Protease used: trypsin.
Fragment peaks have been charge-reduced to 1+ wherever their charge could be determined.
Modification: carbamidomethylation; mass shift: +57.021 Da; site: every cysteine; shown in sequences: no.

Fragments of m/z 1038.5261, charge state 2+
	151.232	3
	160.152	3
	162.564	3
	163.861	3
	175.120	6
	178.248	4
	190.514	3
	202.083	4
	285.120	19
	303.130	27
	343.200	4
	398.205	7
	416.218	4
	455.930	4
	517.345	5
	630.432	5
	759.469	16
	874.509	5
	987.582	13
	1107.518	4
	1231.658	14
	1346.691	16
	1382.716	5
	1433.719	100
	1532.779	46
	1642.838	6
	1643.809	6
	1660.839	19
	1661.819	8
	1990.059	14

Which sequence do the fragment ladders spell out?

For the precursor at m/z 1038.5261 in charge state 2+, the neutral mass is 2075.038 Da.

Series: y; read from: C-terminus; start: water plus a proton (19.018):
y1 175.120: +156.102 = R
y(n) 517.345: +342.225 = a stretch that the mass alone does not identify
y(n) 630.432: +113.087 = L/I
y(n) 759.469: +129.037 = E
y(n) 874.509: +115.040 = D
y(n) 987.582: +113.073 = L/I
y(n) 1231.658: +244.076 = a gap that fits D + E, or M(+15.99) + P (order open)
y(n) 1346.691: +115.033 = D
y(n) 1433.719: +87.028 = S
y(n) 1532.779: +99.060 = V
y(n) 1660.839: +128.060 = Q
From: last y ion; to: whole peptide (MH+); difference: 415.21 = a stretch that the mass alone does not identify

b ions: N-terminus first, starting mass one proton (1.007):
b2 202.083: +201.076 = a gap that fits N + S (order open)
b3 303.130: +101.047 = T
b4 416.218: +113.088 = L/I

What the steps support is <gap 201.076>TLQVSD<gap 244.076>LDEL<gap 342.225>R; they leave the rest open. Each L may be isoleucine.

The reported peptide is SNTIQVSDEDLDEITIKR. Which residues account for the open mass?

201.076 = SN (calculated 201.075)
244.076 = ED (calculated 244.070)
342.225 = TIK (calculated 342.227)
Calculated mass 2075.038 Da; observed 2075.038 Da.

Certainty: 99%
Ions assigned:
* 1433.719 = y12
* 1532.779 = y13
* 303.130 = b3
* 1660.839 = y14
* 285.120 = b3-18
* 1346.691 = y11
* 759.469 = y6
* 1231.658 = y10
* 987.582 = y8
* 398.205 = b4-18
* 175.120 = y1
* 1642.838 = y14-18
* 1643.809 = y14-17
* 517.345 = y4
* 874.509 = y7
* 630.432 = y5
* 416.218 = b4
* 202.083 = b2
* 343.200 = internal TIQ